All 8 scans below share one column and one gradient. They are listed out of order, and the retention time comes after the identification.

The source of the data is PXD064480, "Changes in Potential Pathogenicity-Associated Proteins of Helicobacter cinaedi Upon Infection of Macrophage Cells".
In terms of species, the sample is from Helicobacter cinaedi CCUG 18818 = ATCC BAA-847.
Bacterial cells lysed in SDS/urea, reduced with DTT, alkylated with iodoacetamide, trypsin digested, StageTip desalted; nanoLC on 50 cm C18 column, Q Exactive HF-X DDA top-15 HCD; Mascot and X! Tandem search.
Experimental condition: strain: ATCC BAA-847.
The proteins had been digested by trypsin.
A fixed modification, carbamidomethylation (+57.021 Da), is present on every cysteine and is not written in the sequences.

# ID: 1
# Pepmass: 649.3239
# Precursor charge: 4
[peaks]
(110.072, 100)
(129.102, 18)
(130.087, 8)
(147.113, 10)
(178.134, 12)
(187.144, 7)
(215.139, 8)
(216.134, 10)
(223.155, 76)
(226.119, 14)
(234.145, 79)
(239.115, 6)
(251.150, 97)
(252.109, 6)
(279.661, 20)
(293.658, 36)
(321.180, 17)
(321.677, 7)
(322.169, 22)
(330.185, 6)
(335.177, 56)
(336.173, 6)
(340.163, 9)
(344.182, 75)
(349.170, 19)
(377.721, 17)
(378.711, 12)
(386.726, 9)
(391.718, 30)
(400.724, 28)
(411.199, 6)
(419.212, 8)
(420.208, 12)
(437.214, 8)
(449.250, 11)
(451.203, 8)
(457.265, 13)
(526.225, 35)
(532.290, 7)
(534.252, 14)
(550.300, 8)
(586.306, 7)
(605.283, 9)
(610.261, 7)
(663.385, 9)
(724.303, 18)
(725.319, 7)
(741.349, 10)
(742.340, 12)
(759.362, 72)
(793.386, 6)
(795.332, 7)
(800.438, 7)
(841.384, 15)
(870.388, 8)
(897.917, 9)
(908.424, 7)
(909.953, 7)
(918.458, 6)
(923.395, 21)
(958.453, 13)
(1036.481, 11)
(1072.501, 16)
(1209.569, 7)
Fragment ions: 147.113 (y1 +K); 234.145 (y2 +S); 349.170 (y3 +N(+0.98)); 420.208 (y4 +A); 534.252 (y5 +N); 759.362 (y7 +PQ); 958.453 (y9 +AQ); 1072.501 (y10 +N); 1209.569 (y11 +H); 605.283 (y11++); 841.384 (y16++); 897.917 (y17++ +I); 251.150 (b2 +HL); 449.250 (b4 +PT); 586.306 (b5 +H); 293.658 (b5++); 344.182 (b6++ +T); 800.438 (b7 +L); 400.724 (b7++); 457.265 (b8++ +I); 918.458 (b17++); 129.102 (y1-H2O); 130.087 (y1-NH3); 216.134 (y2-H2O); 741.349 (y7-H2O); 742.340 (y7-NH3); 870.388 (y8-NH3); 335.177 (b6-H2O++); 391.718 (b7-H2O++); 909.953 (b17-NH3++); 223.155 (a2); 187.144 (int(TL-CO)); 215.139 (int(TL)); 226.119 (int(QP)); 239.115 (int(TH)); 252.109 (int(HN)); 340.163 (int(THT)); 411.199 (int(NAQP)); 437.214 (int(PTHT)); 451.203 (int(HNAQ)); 526.225 (int(PQNAN(+0.98))); 550.300 (int(PTHTL)); 663.385 (int(PTHTLI)); 110.072 (imm H)
Best candidate: HLPTHTLIAQDSAHNAQPQNAN(+0.98)SK
How sure: near certain
Recorded at 42.3 min

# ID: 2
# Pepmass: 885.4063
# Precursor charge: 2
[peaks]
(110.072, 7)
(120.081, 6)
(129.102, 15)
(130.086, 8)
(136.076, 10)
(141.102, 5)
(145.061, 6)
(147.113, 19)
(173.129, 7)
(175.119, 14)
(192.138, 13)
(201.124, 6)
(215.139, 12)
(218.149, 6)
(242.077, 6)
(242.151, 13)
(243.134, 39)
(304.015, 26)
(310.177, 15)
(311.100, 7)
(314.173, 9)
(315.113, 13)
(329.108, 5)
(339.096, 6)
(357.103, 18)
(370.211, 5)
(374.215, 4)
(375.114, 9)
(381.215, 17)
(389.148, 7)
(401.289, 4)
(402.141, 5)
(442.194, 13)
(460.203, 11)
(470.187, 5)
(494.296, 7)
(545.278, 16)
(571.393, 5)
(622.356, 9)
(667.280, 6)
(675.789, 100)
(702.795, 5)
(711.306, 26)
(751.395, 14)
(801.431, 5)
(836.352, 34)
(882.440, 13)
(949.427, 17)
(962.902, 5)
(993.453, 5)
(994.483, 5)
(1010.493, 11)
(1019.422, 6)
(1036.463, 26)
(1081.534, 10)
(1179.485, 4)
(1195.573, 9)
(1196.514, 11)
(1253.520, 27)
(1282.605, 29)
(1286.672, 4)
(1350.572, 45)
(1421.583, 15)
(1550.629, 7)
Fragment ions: 147.113 (y1 +K); 310.177 (y2 +Y); 381.215 (y3 +A); 494.296 (y4 +I); 622.356 (y5 +Q); 751.395 (y6 +E); 882.440 (y7 +M); 1010.493 (y8 +Q); 1081.534 (y9 +A); 1195.573 (y10 +N); 1282.605 (y11 +S); 375.114 (b4); 1019.422 (b10); 129.102 (y1-H2O); 130.086 (y1-NH3); 993.453 (y8-NH3); 357.103 (b4-H2O); 470.187 (b5-H2O); 389.148 (int(QME)); 136.076 (imm Y)
Best candidate: DN(+0.98)GSISNAQMEQIAYK
How sure: very likely
Recorded at 80.4 min

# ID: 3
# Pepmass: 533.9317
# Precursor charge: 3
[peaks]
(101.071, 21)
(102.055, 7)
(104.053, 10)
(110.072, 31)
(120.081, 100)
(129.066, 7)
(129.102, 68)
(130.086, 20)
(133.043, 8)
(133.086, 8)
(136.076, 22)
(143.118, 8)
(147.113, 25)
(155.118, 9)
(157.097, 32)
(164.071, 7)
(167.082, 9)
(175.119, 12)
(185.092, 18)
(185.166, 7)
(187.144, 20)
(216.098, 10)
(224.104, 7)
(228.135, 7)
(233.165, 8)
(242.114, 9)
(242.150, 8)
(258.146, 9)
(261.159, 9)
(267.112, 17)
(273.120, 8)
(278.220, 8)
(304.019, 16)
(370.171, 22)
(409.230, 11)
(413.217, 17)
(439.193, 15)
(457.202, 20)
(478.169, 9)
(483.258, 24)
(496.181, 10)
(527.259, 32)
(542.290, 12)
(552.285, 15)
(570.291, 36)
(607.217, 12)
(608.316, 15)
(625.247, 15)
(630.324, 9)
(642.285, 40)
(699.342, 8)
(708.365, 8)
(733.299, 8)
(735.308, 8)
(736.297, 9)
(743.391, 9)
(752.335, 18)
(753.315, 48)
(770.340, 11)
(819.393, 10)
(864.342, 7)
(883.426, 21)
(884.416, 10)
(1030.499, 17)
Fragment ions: 147.113 (y1 +K); 413.217 (y3 +HE); 527.259 (y4 +N); 642.285 (y5 +N(+0.98)); 770.340 (y6 +Q); 883.426 (y7 +L); 1030.499 (y8 +F); 185.092 (b2 +SP); 242.114 (b3 +G); 457.202 (b5 +SQ); 570.291 (b6 +I); 129.102 (y1-H2O); 130.086 (y1-NH3); 258.146 (y2-H2O); 752.335 (y6-H2O); 753.315 (y6-NH3); 167.082 (b2-H2O); 224.104 (b3-H2O); 439.193 (b5-H2O); 552.285 (b6-H2O); 699.342 (b7-H2O); 157.097 (a2); 216.098 (int(SQ)); 233.165 (int(IF-CO)); 242.150 (int(QI)); 261.159 (int(IF)); 273.120 (int(GSQ)); 370.171 (int(PGSQ)); 483.258 (int(PGSQI)); 496.181 (int(N(+0.98)NHE)); 630.324 (int(PGSQIF)); 101.071 (imm Q); 102.055 (imm E); 110.072 (imm H); 120.081 (imm F)
Best candidate: SPGSQIFLQN(+0.98)NHEK
How sure: very likely
Not ruled out: SPGSQIFLQNN(+0.98)HEK (long shot)
The fragments leave the site open.
Recorded at 55.0 min

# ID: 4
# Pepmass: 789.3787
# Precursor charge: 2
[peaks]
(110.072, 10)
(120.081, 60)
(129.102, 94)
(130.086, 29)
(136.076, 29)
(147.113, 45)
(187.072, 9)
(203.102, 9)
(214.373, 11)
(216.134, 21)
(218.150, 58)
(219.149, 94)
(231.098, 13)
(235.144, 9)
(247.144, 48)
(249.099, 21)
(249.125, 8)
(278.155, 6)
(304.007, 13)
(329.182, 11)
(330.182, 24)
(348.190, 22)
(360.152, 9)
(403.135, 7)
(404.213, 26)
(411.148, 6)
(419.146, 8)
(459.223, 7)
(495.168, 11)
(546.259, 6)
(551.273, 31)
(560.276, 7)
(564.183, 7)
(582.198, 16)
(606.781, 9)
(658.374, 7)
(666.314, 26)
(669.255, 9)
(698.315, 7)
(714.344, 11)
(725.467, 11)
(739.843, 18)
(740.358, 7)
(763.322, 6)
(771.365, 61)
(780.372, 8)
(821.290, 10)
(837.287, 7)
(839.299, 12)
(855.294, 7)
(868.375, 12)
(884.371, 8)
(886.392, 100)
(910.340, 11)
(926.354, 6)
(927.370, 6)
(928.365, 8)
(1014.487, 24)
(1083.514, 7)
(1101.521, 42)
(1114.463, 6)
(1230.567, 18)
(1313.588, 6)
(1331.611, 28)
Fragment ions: 147.113 (y1 +K); 218.150 (y2 +A); 404.213 (y4 +GE); 714.344 (y6 +YF); 771.365 (y7 +G); 886.392 (y8 +N(+0.98)); 1014.487 (y9 +K); 1101.521 (y10 +S); 1230.567 (y11 +E); 1331.611 (y12 +T); 666.314 (y12++); 739.843 (y13++ +F); 247.144 (b2 +VF); 348.190 (b3 +T); 129.102 (y1-H2O); 130.086 (y1-NH3); 329.182 (y3-H2O); 868.375 (y8-H2O); 1083.514 (y10-H2O); 606.781 (y11-H2O++); 330.182 (b3-H2O); 459.223 (b4-H2O); 546.259 (b5-H2O); 219.149 (a2); 780.372 (precursor-H2O++); 187.072 (int(GE)); 203.102 (int(TE-CO)); 216.134 (int(SK)); 231.098 (int(TE)); 249.125 (int(FT)); 120.081 (imm F); 136.076 (imm Y)
Best candidate: VFTESKN(+0.98)GYFGEAK
How sure: near certain
Recorded at 58.5 min

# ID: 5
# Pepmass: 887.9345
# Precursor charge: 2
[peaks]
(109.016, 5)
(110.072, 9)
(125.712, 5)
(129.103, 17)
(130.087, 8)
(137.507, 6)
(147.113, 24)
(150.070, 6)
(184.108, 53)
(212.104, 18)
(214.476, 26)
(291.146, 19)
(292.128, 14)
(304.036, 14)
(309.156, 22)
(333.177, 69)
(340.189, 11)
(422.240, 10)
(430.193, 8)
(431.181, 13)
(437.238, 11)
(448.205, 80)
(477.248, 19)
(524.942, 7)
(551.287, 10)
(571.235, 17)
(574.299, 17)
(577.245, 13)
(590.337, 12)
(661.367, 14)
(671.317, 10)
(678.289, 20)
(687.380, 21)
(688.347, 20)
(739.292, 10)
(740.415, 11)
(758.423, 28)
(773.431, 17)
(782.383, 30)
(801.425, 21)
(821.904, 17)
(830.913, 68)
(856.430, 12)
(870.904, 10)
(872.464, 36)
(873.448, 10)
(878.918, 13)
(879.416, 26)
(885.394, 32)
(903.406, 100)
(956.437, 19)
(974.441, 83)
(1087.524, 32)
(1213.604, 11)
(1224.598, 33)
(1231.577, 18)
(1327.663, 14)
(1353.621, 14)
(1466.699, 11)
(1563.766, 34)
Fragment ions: 147.113 (y1 +K); 333.177 (y3 +GE); 448.205 (y4 +N(+0.98)); 577.245 (y5 +E); 678.289 (y6 +T); 903.406 (y8 +PQ); 974.441 (y9 +A); 1087.524 (y10 +I); 1224.598 (y11 +H); 1353.621 (y12 +E); 1466.699 (y13 +I); 1563.766 (y14 +P); 782.383 (y14++); 830.913 (y15++ +P); 212.104 (b2 +NP); 309.156 (b3 +P); 422.240 (b4 +I); 551.287 (b5 +E); 688.347 (b6 +H); 801.425 (b7 +I); 872.464 (b8 +A); 1327.663 (b12); 129.103 (y1-H2O); 130.087 (y1-NH3); 430.193 (y4-H2O); 431.181 (y4-NH3); 885.394 (y8-H2O); 956.437 (y9-H2O); 821.904 (y15-H2O++); 291.146 (b3-H2O); 292.128 (b3-NH3); 671.317 (b6-NH3); 184.108 (a2); 773.431 (a7); 878.918 (precursor-H2O++); 879.416 (precursor-NH3++); 340.189 (int(PIE)); 437.238 (int(PPIE)); 477.248 (int(PIEH)); 571.235 (int(PQTEN(+0.98))); 574.299 (int(PPIEH)); 661.367 (int(PIEHIA)); 687.380 (int(PPIEHI)); 110.072 (imm H)
Best candidate: NPPIEHIAPQTEN(+0.98)GEK
How sure: near certain
Recorded at 48.7 min

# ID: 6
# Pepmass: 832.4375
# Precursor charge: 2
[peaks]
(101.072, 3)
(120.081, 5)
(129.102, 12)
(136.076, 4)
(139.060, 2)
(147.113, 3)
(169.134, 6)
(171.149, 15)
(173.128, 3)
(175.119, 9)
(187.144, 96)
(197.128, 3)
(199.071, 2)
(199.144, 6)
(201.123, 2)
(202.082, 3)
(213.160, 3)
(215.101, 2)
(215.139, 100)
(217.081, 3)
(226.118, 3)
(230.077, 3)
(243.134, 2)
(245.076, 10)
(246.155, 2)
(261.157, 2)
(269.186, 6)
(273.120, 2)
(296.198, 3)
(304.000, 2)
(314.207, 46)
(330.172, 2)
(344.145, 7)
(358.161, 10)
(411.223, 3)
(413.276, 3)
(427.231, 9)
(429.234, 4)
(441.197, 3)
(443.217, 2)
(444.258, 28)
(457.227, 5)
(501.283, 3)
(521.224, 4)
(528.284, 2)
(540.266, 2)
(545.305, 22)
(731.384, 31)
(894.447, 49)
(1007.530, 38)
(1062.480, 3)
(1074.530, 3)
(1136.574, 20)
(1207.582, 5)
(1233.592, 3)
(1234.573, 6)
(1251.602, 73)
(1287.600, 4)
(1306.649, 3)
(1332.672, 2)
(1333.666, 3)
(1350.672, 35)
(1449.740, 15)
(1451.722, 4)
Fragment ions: 175.119 (y1 +R); 246.155 (y2 +A); 444.258 (y4 +PT); 545.305 (y5 +T); 731.384 (y6 +W); 894.447 (y7 +Y); 1007.530 (y8 +I); 1136.574 (y9 +E); 1251.602 (y10 +N(+0.98)); 1350.672 (y11 +V); 1449.740 (y12 +V); 215.139 (b2 +TI); 314.207 (b3 +V); 413.276 (b4 +V); 427.231 (y4-NH3); 1233.592 (y10-H2O); 1234.573 (y10-NH3); 197.128 (b2-H2O); 296.198 (b3-H2O); 187.144 (a2); 171.149 (int(VV-CO)); 199.144 (int(VV)); 213.160 (int(IV)); 215.101 (int(VN(+0.98))); 217.081 (int(N(+0.98)E-CO)); 243.134 (int(EI)); 245.076 (int(N(+0.98)E)); 344.145 (int(VN(+0.98)E)); 358.161 (int(N(+0.98)EI)); 443.217 (int(VVN(+0.98)E)); 457.227 (int(VN(+0.98)EI)); 521.224 (int(N(+0.98)EIY)); 136.076 (imm Y)
Best candidate: TIVVN(+0.98)EIYWTPTAR
How sure: near certain
Recorded at 109.0 min

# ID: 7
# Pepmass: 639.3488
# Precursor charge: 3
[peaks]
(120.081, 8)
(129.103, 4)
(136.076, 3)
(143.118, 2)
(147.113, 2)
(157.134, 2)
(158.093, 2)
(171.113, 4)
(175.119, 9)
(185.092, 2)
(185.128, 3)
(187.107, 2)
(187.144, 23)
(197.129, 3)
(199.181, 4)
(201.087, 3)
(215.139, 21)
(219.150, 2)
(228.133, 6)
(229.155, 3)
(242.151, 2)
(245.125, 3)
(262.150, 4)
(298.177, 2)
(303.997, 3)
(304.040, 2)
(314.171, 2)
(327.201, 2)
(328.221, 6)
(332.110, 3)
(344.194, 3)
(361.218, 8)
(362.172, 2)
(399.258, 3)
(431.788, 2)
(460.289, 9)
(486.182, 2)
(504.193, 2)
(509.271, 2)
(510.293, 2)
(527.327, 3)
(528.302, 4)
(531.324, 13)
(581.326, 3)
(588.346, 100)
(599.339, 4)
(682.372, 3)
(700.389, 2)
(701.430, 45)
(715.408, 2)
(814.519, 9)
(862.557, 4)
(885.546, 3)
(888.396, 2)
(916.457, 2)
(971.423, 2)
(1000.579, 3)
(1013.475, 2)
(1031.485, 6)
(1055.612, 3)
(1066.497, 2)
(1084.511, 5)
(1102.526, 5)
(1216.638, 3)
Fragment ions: 175.119 (y1 +R); 262.150 (y2 +S); 361.218 (y3 +V); 460.289 (y4 +V); 531.324 (y5 +A); 588.346 (y6 +G); 701.430 (y7 +I); 814.519 (y8 +L); 885.546 (y9 +A); 1000.579 (y10 +N(+0.98)); 1216.638 (y12 +TD); 215.139 (b2 +TL); 328.221 (b3 +L); 399.258 (b4 +A); 528.302 (b5 +E); 599.339 (b6 +A); 700.389 (b7 +T); 916.457 (b9 +TD); 1031.485 (b10 +N(+0.98)); 1102.526 (b11 +A); 158.093 (y1-NH3); 245.125 (y2-NH3); 344.194 (y3-NH3); 197.129 (b2-H2O); 510.293 (b5-H2O); 581.326 (b6-H2O); 682.372 (b7-H2O); 1013.475 (b10-H2O); 1084.511 (b11-H2O); 187.144 (a2); 143.118 (int(IG-CO)); 157.134 (int(LA-CO)); 171.113 (int(IG)); 185.128 (int(LA)); 187.107 (int(VS)); 201.087 (int(AE)); 228.133 (int(GAV)); 242.151 (int(IGA)); 314.171 (int(LAE)); 327.201 (int(GAVV)); 332.110 (int(TDN(+0.98)))
Best candidate: TLLAEATTDN(+0.98)ALIGAVVSR
How sure: near certain
Recorded at 116.2 min

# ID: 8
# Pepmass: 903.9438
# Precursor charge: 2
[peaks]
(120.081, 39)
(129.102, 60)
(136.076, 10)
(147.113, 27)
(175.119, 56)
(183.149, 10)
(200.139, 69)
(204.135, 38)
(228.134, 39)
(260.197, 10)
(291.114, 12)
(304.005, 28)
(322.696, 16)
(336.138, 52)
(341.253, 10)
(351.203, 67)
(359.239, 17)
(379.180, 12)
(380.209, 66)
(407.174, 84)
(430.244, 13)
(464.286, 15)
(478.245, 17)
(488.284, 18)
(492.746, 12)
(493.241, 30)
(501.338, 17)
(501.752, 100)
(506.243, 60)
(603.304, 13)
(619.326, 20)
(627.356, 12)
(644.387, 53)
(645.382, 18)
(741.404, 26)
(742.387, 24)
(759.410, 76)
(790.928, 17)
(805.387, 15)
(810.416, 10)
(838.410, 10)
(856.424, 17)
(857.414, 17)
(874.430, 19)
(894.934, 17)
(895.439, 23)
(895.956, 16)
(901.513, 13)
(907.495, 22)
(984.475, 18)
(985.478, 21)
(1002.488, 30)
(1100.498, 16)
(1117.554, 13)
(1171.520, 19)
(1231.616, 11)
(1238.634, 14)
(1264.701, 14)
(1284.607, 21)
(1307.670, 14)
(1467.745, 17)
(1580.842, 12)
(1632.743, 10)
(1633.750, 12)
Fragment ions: 175.119 (y1 +R); 359.239 (y3 +AI); 488.284 (y4 +E); 644.387 (y5 +R); 759.410 (y6 +D); 874.430 (y7 +N(+0.98)); 1002.488 (y8 +Q); 501.752 (y8++); 336.138 (b3 +GMF); 407.174 (b4 +A); 506.243 (b5 +V); 619.326 (b6 +I); 805.387 (b8 +AD); 627.356 (y5-NH3); 741.404 (y6-H2O); 742.387 (y6-NH3); 856.424 (y7-H2O); 857.414 (y7-NH3); 984.475 (y8-H2O); 985.478 (y8-NH3); 492.746 (y8-H2O++); 493.241 (y8-NH3++); 1100.498 (y9-NH3); 1171.520 (y10-NH3); 1284.607 (y11-NH3); 379.180 (a4); 478.245 (a5); 894.934 (precursor-H2O++); 895.439 (precursor-NH3++); 120.081 (imm F)
Best candidate: GMFAVIADQN(+0.98)DREAIR
How sure: near certain
Recorded at 90.7 min